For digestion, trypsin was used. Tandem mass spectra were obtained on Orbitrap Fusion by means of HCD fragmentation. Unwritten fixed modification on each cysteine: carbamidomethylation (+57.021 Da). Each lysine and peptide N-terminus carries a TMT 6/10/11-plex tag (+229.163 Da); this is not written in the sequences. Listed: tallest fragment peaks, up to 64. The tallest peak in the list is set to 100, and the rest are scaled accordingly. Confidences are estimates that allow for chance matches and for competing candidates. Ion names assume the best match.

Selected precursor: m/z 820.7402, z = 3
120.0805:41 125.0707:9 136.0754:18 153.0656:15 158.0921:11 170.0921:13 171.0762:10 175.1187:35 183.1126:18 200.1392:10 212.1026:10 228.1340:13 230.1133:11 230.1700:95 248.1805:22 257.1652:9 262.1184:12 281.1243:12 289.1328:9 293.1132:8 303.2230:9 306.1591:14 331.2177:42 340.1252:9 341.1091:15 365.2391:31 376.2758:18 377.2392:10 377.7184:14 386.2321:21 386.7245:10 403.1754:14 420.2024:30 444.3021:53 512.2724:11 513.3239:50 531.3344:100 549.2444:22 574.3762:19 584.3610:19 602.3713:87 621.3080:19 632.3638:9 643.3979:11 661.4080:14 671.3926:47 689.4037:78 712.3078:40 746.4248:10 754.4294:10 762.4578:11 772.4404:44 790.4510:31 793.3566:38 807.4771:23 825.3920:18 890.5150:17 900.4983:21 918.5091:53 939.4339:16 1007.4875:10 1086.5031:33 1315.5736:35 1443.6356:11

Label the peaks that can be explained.
531.3344	b3+
230.1700	whole tag
602.3713	b4+
689.4037	b5+
918.5091	b7+
444.3021	b2+
513.3239	b3-H2O+
671.3926	b5-H2O+
772.4404	b6-H2O+
331.2177	b1+
120.0805	imm F
712.3078	y5+
1315.5736	y11+
175.1187	y1+
1086.5031	y8+
790.4510	b6+
420.2024	y3+
549.2444	y4+
900.4983	b7-H2O+
584.3610	b4-H2O+
574.3762	a4+
136.0754	imm Y
825.3920	y6+
890.5150	a7+
939.4339	y7+
403.1754	y3-NH3+
661.4080	a5+
306.1591	y2+
228.1340	internal-QV
262.1184	internal-FN
158.0921	y1-NH3+
230.1133	internal-TQ
762.4578	a6+
1443.6356	y12+
212.1026	internal-TQ-H2O
200.1392	internal-QV-CO
289.1328	y2-NH3+
303.2230	a1+
293.1132	internal-YE

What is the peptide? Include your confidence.
- TISASTQVQGGDFNLYENMR, probability 99%

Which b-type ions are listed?
b1, b2, b3, b4, b5, b6 and b7.

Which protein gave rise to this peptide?
Dihydropyrimidinase-related protein 5 (Dpysl5, Q9JHU0), residues 412 to 431.